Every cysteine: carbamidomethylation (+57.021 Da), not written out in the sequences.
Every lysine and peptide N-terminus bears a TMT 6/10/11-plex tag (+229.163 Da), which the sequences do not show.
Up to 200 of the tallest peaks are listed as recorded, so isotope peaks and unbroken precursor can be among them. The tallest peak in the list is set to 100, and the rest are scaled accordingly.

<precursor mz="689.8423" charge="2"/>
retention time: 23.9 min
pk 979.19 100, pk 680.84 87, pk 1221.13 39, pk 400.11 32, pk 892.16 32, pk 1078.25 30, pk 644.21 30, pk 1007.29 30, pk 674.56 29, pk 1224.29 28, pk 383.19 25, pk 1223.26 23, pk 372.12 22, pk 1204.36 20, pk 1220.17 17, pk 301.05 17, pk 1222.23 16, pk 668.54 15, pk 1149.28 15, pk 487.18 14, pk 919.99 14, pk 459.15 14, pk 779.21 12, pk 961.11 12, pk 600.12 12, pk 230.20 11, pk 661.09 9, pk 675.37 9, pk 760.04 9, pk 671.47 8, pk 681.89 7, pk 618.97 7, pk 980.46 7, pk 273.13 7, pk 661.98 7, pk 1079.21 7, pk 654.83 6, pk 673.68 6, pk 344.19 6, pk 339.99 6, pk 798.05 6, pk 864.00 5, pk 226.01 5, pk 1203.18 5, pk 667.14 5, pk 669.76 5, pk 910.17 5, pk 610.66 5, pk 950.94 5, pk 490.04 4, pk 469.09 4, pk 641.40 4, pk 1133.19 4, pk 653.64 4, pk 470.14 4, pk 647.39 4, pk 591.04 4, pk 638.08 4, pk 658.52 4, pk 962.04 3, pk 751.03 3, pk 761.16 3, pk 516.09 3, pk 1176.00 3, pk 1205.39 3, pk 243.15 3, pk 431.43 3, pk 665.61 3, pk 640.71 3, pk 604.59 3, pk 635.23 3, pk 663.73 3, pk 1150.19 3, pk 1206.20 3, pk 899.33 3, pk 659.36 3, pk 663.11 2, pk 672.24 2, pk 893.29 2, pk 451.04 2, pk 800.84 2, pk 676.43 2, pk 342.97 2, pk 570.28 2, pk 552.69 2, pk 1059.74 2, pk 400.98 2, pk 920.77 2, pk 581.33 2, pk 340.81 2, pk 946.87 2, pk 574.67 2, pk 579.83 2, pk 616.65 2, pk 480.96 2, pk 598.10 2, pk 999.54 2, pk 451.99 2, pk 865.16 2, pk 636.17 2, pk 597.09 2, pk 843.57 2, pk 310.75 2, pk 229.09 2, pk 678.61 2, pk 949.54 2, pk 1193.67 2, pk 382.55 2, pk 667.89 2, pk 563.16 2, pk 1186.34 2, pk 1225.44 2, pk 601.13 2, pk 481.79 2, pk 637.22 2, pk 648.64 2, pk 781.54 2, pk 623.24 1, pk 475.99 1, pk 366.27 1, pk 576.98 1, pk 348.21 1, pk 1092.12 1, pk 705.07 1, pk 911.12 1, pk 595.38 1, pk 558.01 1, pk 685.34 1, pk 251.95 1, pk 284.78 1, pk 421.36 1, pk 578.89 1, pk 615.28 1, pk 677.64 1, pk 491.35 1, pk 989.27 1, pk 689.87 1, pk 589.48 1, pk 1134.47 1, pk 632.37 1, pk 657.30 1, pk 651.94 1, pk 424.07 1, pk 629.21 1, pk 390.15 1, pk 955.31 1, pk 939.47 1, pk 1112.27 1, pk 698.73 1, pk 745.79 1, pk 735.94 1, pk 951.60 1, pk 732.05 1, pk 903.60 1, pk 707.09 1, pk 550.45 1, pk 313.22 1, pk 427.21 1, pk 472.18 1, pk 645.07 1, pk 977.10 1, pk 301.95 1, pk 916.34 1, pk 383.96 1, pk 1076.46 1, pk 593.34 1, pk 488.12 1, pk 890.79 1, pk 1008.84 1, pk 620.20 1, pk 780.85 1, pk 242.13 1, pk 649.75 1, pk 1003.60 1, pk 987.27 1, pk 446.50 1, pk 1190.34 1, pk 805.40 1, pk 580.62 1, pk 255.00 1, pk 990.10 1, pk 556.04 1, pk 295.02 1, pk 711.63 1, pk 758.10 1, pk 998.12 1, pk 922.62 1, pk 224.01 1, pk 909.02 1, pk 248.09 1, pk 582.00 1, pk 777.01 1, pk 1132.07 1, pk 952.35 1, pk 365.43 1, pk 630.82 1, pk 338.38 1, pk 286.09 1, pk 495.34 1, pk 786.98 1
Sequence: AASCCLSPGAR - near certain
Modified residues: only the fixed ones | Error: +0.3 ppm | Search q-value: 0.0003 | Protein match: Myocardin-related transcription factor A (Mrtfa, Q8K4J6) | Protein positions: 542-552 | Residues the ladder does not order: P8-A10
Marked peaks:
400.11  y4
487.18  y5 +S
600.12  y6 +L
760.04  y7 +C
919.99  y8 +C
1007.29  y9 +S
1078.25  y10 +A
301.05  b1 +A
372.12  b2 +A
459.15  b3 +S
779.21  b5 +CC
892.16  b6 +L
979.19  b7 +S
1204.36  b10 +PGA
383.19  y4-NH3
469.09  y5-H2O
961.11  b7-H2O
273.13  a1
344.19  a2
680.84  p-H2O(2+)
400.98  y4 M+1
488.12  y5 M+1
893.29  b6 M+1
962.04  b7-H2O M+1
1079.21  y10 M+1
1205.39  b10 M+1

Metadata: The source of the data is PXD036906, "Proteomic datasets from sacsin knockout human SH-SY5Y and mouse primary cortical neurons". The sample analysed here came from Mus musculus. The peptides result from digestion with trypsin. The fragments were produced by CID. Fragment tolerance: 0.5 m/z.